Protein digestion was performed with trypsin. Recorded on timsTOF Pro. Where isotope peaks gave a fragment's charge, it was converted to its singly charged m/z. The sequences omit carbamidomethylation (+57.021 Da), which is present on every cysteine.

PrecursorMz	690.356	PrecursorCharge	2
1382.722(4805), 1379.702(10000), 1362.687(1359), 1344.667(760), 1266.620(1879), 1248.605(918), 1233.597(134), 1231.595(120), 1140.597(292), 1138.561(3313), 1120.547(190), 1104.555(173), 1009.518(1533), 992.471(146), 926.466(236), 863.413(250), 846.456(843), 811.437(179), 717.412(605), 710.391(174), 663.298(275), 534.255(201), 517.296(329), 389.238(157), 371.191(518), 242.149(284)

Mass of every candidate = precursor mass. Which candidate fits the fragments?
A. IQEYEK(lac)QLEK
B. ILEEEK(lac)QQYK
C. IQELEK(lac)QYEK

(A)
The matched b and y ions number 14 for A, 2 for B and 7 for C.

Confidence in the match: 0.90
Fragment annotation: 242.15 (b2), 371.19 (b3), 389.24 (y3), 517.30 (y4), 534.26 (b4), 663.30 (b5), 717.41 (y5), 846.46 (y6), 863.41 (b6), 1009.52 (y7), 1104.56 (b8), 1120.55 (y8-H2O), 1138.56 (y8), 1233.60 (b9), 1248.61 (y9-H2O), 1266.62 (y9), 1379.70 (parent)